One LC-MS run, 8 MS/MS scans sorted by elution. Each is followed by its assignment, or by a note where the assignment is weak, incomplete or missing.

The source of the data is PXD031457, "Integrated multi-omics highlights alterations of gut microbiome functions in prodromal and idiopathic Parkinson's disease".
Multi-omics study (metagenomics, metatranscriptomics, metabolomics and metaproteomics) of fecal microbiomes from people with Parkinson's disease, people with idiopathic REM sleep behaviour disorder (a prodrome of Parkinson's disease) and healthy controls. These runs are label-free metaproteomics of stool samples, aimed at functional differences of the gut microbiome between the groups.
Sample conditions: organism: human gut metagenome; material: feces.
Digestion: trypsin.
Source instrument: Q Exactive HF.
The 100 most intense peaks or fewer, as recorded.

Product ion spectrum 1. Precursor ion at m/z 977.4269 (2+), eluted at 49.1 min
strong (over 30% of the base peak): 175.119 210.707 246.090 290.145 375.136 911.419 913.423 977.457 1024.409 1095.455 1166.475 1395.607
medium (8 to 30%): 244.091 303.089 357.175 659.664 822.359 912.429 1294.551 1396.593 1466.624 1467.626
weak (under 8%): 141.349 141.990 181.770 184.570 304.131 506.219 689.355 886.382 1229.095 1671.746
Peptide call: MNELATQSAN[Deamidated]DTNTTADR (40%); MNELATQSANDTN[Deamidated]TTADR (35%); something unlisted (25%)
Too few site-determining ions to place the modification firmly.
Assigned peaks for the first candidate: y1 175.119, int(NE) 244.091, b2 246.090, y2 290.145, int(NEL) 357.175, b3 375.136, y11 1166.475, y12 1294.551, y13 1395.607, y13 isotope 1396.593, y14 1466.624, y14 isotope 1467.626

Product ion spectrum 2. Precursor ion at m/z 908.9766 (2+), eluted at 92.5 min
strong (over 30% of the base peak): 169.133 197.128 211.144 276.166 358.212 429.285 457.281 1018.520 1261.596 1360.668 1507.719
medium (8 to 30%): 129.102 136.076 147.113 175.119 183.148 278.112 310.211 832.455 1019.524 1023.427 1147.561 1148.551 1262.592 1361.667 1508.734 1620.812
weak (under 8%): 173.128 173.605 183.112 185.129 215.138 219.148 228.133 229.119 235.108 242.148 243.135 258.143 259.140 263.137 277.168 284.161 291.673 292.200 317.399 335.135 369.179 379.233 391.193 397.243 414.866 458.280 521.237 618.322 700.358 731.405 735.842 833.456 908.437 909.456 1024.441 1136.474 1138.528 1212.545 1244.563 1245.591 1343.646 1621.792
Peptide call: VPLFVNEGETIQVDTR (98%)
Assigned peaks: a2 169.133, y1 175.119, int(PL-CO) 183.148, b2 197.128, int(PL) 211.144, int(TI) 215.138, int(QV) 228.133, int(IQ) 242.148, y2-NH3 259.140, y2 276.166, y2 isotope 277.168, b3-H2O 292.200, b3 310.211, int(PLF) 358.212, y3 391.193, a4 429.285, b4 457.281, b4 isotope 458.280, y5 618.322, int(PLFVNE) 700.358, y6 731.405, y7 832.455, y7 isotope 833.456, y9 1018.520, y9 isotope 1019.524, y10 1147.561, y10 isotope 1148.551, y11-NH3 1244.563, y11 1261.596, y11 isotope 1262.592, y12-NH3 1343.646, y12 1360.668, y12 isotope 1361.667, y13 1507.719, y13 isotope 1508.734, y14 1620.812, y14 isotope 1621.792

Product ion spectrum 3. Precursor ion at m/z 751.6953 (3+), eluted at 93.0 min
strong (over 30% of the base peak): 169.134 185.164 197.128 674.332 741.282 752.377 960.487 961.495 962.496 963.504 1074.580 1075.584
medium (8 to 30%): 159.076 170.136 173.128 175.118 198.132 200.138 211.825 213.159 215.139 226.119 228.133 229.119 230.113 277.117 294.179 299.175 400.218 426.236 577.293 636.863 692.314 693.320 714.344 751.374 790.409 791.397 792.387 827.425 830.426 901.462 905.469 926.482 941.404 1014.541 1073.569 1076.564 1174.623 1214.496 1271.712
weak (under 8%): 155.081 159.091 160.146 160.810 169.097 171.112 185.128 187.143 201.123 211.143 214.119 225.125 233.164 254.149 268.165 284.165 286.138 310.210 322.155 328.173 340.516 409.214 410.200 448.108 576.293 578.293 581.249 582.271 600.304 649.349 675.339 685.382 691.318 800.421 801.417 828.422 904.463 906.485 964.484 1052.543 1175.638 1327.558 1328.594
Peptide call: AKEN[Deamidated]GVNLVLGTDSIC[Carbamidomethyl]GDDFK (85%); something unlisted (15%)
Assigned peaks: b2 200.138, y2 294.179, y3 409.214, y5 581.249, b6-H2O 582.271, b6 600.304, b7 714.344, y6 741.282, b8 827.425, b8 isotope 828.422, y17²⁺ 905.469, b9 926.482, y8 941.404, y11 1214.496, y12 1327.558

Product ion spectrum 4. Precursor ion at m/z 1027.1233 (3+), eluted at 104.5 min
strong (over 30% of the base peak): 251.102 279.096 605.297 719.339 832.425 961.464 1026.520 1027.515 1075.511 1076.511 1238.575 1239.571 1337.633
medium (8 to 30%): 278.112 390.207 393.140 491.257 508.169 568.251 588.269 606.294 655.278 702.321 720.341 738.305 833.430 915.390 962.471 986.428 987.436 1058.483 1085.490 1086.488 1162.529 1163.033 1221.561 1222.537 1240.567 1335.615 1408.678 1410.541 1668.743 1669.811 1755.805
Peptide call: DYNDFTPAFHDSPYAVYNEINNTNTR as its M+1 isotope (99%)
Assigned peaks: a2 251.102, int(YN) 278.112, b2 279.096, y3 390.207, b3 393.140, y4 491.257, b4 508.169, int(PAFHD) 568.251, y5-NH3 588.269, y5 605.297, y5 isotope 606.294, int(PAFHDS) 655.278, y6-NH3 702.321, y6 719.339, y6 isotope 720.341, y7 832.425, y7 isotope 833.430, y8 961.464, y8 isotope 962.471, y9-NH3 1058.483, y9 1075.511, y9 isotope 1076.511, y10-NH3 1221.561, y10 1238.575, y10 isotope 1239.571, y10 2nd isotope 1240.567, y11 1337.633, y12 1408.678, b12 1410.541, y15 1755.805

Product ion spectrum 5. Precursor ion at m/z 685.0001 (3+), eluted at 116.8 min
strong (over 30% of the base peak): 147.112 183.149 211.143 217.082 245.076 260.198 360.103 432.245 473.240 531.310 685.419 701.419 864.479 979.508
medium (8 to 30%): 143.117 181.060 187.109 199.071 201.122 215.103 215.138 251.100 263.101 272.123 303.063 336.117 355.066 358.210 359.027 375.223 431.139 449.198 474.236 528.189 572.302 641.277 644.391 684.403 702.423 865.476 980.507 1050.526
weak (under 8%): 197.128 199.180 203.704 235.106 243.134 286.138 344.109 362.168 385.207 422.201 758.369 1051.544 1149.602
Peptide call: DEDAPIFDVADYGLVGDLK as its M+1 isotope (99%)
Assigned peaks: y1 147.112, int(PI-CO) 183.149, int(DV-CO) 187.109, int(PI) 211.143, int(DV) 215.103, a2 217.082, int(FD-CO) 235.106, b2 245.076, y2 260.198, int(FD) 263.101, int(VGD) 272.123, int(DVA) 286.138, int(DYG) 336.117, int(PIF) 358.210, b3 360.103, int(FDV) 362.168, y3 375.223, int(LVGD) 385.207, b4 431.139, y4 432.245, int(VADY) 449.198, int(PIFD) 473.240, int(PIFD) isotope 474.236, b5 528.189, y5 531.310, int(PIFDV) 572.302, b6 641.277, y6 644.391, y7 701.419, y7 isotope 702.423, y8 864.479, y8 isotope 865.476, y9 979.508, y9 isotope 980.507, y11 1149.602

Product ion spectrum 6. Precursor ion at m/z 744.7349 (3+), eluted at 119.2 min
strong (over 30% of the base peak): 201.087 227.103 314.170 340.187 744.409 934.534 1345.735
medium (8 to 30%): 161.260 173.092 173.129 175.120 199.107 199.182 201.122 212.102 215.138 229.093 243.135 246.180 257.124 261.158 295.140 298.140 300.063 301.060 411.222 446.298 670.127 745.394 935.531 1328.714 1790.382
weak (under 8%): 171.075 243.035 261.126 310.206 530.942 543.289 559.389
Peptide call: AELYPEIAPNTVNNFISLVK (90%)
Assigned peaks: a2 173.092, int(TV-CO) 173.129, int(PE-CO) 199.107, b2 201.087, int(TV) 201.122, int(PN) 212.102, y4-NH3²⁺ 215.138, int(PE) 227.103, int(NN) 229.093, int(EL) 243.135, y2 246.180, int(YP) 261.126, int(FI) 261.158, b3 314.170, int(PEI) 340.187, int(PEIA) 411.222, y4 446.298, y5 559.389, y8 934.534, y8 isotope 935.531, y12-NH3 1328.714, y12 1345.735

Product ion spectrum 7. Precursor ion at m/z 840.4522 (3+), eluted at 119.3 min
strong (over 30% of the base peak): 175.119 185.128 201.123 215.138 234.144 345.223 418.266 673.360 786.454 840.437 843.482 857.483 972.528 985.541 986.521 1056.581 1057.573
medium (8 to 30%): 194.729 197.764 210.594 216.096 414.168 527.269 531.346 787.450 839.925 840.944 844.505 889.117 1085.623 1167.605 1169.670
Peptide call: AIEGTEFESLKDLLEGPSAIAISK as its M+1 isotope (90%)
Assigned peaks: b2 185.128, y4-NH3²⁺ 201.123, y2 234.144, y7²⁺ 345.223, y4 418.266, y5 531.346, y8 786.454, y8 isotope 787.450, y9 843.482, y10 972.528, y11 1085.623, y22²⁺ 1167.605

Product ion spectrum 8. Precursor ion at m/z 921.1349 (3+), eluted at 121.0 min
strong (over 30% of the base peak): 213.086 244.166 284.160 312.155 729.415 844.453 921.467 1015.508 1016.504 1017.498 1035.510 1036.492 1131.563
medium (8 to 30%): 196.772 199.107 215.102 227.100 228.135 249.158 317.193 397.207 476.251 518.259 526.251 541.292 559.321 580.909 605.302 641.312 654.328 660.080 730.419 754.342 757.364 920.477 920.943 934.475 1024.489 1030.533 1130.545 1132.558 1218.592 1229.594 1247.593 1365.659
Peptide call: YPLADFNITPDVAIVDPELAETMPK as its M+2 isotope (90%)
Assigned peaks: y2 244.166, int(PDV) 312.155, int(PLAD) 397.207, y4 476.251, y5 605.302, int(PELAET) 641.312, parent³⁺ 920.477, b8 934.475, y9 1015.508, y9 isotope 1016.504, b9-H2O 1017.498, b9 1035.510, y10 1130.545, y10 isotope 1131.563, y10 2nd isotope 1132.558, y11 1229.594, b11 1247.593